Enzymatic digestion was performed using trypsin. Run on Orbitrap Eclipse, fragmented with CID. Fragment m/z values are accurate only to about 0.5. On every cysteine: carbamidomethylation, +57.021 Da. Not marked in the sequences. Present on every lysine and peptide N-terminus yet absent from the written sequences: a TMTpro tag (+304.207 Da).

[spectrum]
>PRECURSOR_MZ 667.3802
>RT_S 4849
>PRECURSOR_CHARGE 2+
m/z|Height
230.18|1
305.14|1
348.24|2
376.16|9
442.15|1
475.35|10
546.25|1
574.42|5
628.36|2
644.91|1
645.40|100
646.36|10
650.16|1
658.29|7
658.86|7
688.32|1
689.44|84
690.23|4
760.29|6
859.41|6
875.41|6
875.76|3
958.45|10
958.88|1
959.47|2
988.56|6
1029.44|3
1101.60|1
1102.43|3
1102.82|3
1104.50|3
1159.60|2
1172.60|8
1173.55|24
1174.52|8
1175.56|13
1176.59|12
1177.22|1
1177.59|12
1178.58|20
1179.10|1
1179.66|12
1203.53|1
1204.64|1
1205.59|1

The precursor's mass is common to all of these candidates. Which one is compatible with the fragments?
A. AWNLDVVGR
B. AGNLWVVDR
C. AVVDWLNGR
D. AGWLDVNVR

Option: C; peptide: AVVDWLNGR. Number of matched b and y ions: 5 for A, 3 for B, 13 for C and 3 for D.

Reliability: 99%
Peak annotations:
m/z 645.40: y5
m/z 689.44: b4
m/z 646.36: y5 13C
m/z 475.35: b2
m/z 958.45: y8
m/z 376.16: b1
m/z 658.29: p-H2O++
m/z 859.41: y7
m/z 988.56: b6
m/z 875.41: b5
m/z 760.29: y6
m/z 574.42: b3
m/z 1102.43: b7
m/z 1159.60: b8